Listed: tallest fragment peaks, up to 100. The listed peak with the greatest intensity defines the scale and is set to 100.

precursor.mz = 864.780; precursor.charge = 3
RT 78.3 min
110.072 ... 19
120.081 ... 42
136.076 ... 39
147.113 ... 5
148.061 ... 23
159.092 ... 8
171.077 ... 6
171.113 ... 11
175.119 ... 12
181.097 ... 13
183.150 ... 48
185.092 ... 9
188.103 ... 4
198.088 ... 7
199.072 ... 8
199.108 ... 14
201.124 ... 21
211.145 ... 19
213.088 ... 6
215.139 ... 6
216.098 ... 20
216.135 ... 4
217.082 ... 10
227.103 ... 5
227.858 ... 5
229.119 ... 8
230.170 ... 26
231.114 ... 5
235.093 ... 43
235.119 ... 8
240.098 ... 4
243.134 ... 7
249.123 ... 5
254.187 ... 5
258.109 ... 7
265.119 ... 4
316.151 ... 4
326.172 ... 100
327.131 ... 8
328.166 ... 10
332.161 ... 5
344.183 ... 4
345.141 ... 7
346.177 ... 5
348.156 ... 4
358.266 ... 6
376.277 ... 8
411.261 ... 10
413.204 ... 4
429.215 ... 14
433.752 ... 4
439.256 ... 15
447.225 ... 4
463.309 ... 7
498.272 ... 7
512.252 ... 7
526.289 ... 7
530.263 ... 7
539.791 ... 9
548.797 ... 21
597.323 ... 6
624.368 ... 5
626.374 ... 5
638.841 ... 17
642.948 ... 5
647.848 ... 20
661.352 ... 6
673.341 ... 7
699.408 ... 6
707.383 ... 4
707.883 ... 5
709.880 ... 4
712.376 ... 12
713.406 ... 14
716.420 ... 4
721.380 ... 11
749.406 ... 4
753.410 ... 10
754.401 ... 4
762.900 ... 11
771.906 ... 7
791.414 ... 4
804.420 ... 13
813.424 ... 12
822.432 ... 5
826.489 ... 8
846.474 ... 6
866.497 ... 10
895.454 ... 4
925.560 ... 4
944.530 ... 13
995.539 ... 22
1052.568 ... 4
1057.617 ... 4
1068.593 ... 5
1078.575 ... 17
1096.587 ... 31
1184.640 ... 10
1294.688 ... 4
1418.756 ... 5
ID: (+229.16)-KHEELETPTFTTYIPIDISE [leaning] or K(+229.16)HEELETPTFTTYIPIDISE [doubtful]
Same sequence; the site is what is uncertain.
Taxon: Drosophila melanogaster
Precursor neutral mass: 2591.318 Da
Identified fragments, taking the likeliest candidate: 110.072 [imm. H]; 120.081 [imm. F]; 136.076 [imm. Y]; 148.061 [y1]; 217.082 [y2-H2O]; 230.170 [tag ion]; 235.093 [y2]; 316.151 [internal DIS]; 326.172 [internal PID]; 328.166 [internal PTF-H2O]; 344.183 [internal LET]; 346.177 [internal PTF]; 358.266 [b1]; 433.752 [b5 2+]; 439.256 [internal IPID]; 447.225 [internal TPTF]; 498.272 [b6 2+]; 526.289 [internal PIDIS]; 539.791 [b7-H2O 2+]; 548.797 [b7 2+]; 597.323 [b8 2+]; 624.368 [b3]; 638.841 [b9-H2O 2+]; 647.848 [b9 2+]; 673.341 [y6]; 712.376 [b10-H2O 2+]; 721.380 [b10 2+]; 753.410 [b4]; 762.900 [b11-H2O 2+]; 771.906 [b11 2+]; 813.424 [b12-H2O 2+]; 822.432 [b12 2+]; 866.497 [b5]; 895.454 [b13-NH3 2+]; 995.539 [b6]; 1068.593 [a7]; 1078.575 [b7-H2O]; 1096.587 [b7]; 1294.688 [b9]

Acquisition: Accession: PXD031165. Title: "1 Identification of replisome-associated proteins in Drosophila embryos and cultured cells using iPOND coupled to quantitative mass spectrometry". The sample comes from Drosophila melanogaster. Sample details: extract: iPOND streptavidin pull-down of EdU-labelled nascent chromatin; multiplexed conditions: EdU pulse and thymidine chase replicates. Protease for the digest: trypsin. Acquired with HCD fragmentation.